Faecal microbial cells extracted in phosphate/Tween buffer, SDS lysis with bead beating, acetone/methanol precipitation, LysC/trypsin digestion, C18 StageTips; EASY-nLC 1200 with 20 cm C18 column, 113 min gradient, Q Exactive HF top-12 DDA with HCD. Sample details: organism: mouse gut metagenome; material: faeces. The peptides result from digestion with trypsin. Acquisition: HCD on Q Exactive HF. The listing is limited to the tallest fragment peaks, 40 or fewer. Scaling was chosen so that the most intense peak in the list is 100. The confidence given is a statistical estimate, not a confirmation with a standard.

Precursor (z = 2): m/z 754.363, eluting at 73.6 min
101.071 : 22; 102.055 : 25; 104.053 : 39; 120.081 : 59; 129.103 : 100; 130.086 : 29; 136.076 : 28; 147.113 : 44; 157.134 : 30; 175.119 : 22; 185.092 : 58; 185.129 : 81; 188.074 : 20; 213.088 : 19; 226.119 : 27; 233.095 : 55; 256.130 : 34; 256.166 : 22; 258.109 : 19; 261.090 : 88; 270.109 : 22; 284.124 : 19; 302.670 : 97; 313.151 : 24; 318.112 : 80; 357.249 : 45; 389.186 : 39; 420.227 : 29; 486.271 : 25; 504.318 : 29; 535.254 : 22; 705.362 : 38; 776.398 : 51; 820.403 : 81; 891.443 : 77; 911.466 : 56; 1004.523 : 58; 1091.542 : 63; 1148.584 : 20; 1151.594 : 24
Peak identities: 147.113 -> y1 +K, 420.227 -> y4 +AAM, 535.254 -> y5 +D, 705.362 -> y7 +GI, 776.398 -> y8 +A, 1091.542 -> y11 +SDI, 261.090 -> b2 +ME, 318.112 -> b3 +G, 129.103 -> y1-18, 130.086 -> y1-17, 233.095 -> a2, 258.109 -> int. DAA, 102.055 -> imm. E, 104.053 -> imm. M
Top candidate: MEGVSDIAGIDAAMK (almost certain, 99%)
Modified residues: none | Calculated mass: 1506.7058 Da | Intensity explained: 40% | Bond coverage: 8 of 14 | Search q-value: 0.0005 | Observed mass: 1506.711 Da